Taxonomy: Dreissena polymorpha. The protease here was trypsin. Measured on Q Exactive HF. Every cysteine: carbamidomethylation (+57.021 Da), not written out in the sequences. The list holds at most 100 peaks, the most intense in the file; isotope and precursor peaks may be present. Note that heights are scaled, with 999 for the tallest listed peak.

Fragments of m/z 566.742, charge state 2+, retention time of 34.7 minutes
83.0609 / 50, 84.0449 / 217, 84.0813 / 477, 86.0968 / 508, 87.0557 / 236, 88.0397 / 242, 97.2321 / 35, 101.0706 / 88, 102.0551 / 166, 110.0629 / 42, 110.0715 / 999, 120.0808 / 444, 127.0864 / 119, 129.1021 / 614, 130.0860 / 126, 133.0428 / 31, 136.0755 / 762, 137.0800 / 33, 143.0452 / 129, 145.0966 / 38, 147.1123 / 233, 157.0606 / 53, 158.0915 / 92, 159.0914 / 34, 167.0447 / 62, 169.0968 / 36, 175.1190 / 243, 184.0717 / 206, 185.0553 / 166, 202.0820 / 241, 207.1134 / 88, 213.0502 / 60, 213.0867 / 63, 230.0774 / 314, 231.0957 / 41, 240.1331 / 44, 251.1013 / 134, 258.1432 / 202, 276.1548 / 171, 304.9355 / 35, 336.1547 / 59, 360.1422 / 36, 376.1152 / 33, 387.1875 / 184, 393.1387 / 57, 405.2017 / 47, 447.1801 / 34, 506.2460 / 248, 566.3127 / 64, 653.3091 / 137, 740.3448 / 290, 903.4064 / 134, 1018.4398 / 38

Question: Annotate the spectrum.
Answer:
m/z 84.0449: E-H2O immonium
m/z 84.0813: K-NH3 immonium
m/z 87.0557: a1+
m/z 88.0397: D immonium
m/z 102.0551: E immonium
m/z 120.0808: F immonium
m/z 129.1021: y1-H2O+
m/z 130.0860: y1-NH3+
m/z 136.0755: Y immonium
m/z 137.0800: Y immonium isotope
m/z 147.1123: y1+
m/z 202.0820: a2+
m/z 213.0502: b2-NH3+
m/z 213.0867: TE-H2O internal
m/z 230.0774: b2+
m/z 231.0957: TE internal
m/z 251.1013: YS internal
m/z 258.1432: y2-H2O+
m/z 276.1548: y2+
m/z 336.1547: SFT internal
m/z 360.1422: TEE internal
m/z 376.1152: b3-NH3+
m/z 387.1875: y3-H2O+
m/z 393.1387: b3+
m/z 405.2017: y3+
m/z 506.2460: y4+
m/z 653.3091: y5+
m/z 740.3448: y6+
m/z 903.4064: y7+
m/z 1018.4398: y8+

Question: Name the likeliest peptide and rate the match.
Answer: NDYSFTEEK
Probability correct: 99%

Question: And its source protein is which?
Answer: Endonuclease/exonuclease/phosphatase domain-containing protein (DPMN_046475, A0A9D4D6V4), residues 728 to 736.

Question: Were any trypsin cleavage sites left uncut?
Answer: No.

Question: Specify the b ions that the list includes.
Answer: b2 and b3.